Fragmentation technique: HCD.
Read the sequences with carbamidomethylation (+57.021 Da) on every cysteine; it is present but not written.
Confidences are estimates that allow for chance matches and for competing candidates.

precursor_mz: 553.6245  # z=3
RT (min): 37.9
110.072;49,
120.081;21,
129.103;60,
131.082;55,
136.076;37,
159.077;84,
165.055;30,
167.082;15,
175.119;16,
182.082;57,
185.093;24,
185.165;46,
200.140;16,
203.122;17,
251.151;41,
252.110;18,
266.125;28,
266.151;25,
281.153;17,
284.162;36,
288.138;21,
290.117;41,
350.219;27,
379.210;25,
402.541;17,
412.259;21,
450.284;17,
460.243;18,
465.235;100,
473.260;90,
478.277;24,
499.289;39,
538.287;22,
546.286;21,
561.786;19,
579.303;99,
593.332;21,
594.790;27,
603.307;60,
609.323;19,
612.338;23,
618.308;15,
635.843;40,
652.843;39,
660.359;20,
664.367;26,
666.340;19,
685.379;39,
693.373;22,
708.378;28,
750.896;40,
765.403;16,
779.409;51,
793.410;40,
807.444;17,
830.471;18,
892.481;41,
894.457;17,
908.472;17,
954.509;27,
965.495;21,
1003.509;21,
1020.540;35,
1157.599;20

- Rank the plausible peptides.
  TGMVIHQVEAKPSVY
Conf.: 99%

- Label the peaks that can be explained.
  110.072 (Imm-H) | 131.082 (a2) | 136.076 (Imm-Y) | 159.077 (b2) | 167.082 (int PS-H2O) | 182.082 (y1) | 185.093 (int PS) | 200.140 (int AK) | 251.151 (int IH) | 266.125 (int HQ) | 266.151 (int PSV-H2O) | 281.153 (y2) | 284.162 (int PSV) | 288.138 (int GMV) | 290.117 (b3) | 350.219 (int VIH) | 379.210 (int IHQ) | 412.259 (int KPSV) | 465.235 (y4) | 478.277 (int VIHQ) | 579.303 (y10^2) | 593.332 (y5) | 635.843 (y11^2) | 664.367 (y6) | 685.379 (y12^2) | 750.896 (y13^2) | 779.409 (y14^2) | 793.410 (y7) | 892.481 (y8) | 1003.509 (y9-NH3) | 1020.540 (y9) | 1157.599 (y10)

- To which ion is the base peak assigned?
  The identity of the m/z 465.235 peak is y4: the last 4 residues (PSVY), charge 1+.